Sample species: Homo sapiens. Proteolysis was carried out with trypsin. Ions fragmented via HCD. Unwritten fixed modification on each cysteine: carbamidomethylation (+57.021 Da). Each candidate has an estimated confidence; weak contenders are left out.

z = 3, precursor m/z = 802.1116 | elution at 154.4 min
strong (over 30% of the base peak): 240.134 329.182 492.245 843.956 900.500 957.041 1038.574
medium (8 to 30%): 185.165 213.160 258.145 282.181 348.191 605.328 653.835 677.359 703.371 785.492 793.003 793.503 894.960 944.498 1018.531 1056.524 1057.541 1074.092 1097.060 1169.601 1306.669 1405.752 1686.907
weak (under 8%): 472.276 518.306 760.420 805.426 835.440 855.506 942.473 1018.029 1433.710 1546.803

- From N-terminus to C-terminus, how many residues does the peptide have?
  20 residues in total.

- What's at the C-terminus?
  That is arginine (R).

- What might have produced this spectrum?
  [+43.0058]-TLAYLLPAIVHINHQPYLER
ID confidence: very high

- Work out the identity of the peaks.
  677.359 is y5, 805.426 is y6 +Q, 942.473 is y7 +H, 1056.524 is y8 +N, 1169.601 is y9 +I, 1306.669 is y10 +H, 653.835 is y10^2+, 703.371 is y11^2+ +V, 1686.907 is y14 +PAI, 843.956 is y14^2+, 900.500 is y15^2+ +L, 957.041 is y16^2+ +L, 1038.574 is y17^2+ +Y, 1074.092 is y18^2+ +A, 258.145 is b2 +[+43.0058]-TL, 329.182 is b3 +A, 492.245 is b4 +Y, 605.328 is b5 +L, 835.440 is y14-NH3^2+, 240.134 is b2-H2O, 185.165 is internal IV-CO, 213.160 is internal IV, 282.181 is internal LPA, 348.191 is internal LAY, 518.306 is internal PAIVH

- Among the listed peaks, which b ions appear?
  b2, b3, b4 and b5.

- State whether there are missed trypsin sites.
  The peptide contains none.

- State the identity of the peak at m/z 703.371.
  m/z 703.371 = y11^2+; the last 11 residues (VHINHQPYLER), charge 2+.

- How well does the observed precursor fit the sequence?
  Calculation gives m/z 802.1094, hence an error of +2.8 ppm.